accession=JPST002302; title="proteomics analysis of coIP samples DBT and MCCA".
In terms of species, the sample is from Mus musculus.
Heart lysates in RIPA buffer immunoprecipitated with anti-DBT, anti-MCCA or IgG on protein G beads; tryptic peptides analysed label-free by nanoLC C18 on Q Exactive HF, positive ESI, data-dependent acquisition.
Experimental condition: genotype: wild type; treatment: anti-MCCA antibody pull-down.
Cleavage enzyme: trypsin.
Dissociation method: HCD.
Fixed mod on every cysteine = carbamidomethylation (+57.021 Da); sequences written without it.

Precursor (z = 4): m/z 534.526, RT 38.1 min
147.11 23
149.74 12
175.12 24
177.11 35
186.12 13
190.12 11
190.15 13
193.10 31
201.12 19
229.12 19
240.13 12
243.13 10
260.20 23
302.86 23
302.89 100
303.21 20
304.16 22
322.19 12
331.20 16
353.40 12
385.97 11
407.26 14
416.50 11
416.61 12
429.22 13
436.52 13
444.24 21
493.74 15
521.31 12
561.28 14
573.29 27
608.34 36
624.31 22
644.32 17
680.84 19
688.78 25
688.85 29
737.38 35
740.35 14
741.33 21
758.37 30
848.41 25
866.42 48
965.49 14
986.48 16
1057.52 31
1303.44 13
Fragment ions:
147.11 y1
260.20 y2
407.26 y3
521.31 y4
608.34 y5
737.38 y6
866.42 y7
965.49 y8
444.24 b4
573.29 b5
644.32 b6
758.37 b7
429.22 b8 2+
986.48 b9
493.74 b9 2+
1057.52 b10
848.41 y7-H2O
680.84 y12-NH3 2+
740.35 b7-H2O
741.33 b7-NH3
201.12 int DL-CO
229.12 int DL
243.13 int LE
Leading candidate: KSDLEANVEALVEESNFLK [99%]
Modified residues: none | Elemental formula: C93H151N23O34 | Bonds covered: 15 of 18 | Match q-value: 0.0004 | Observed mass: 2134.075 Da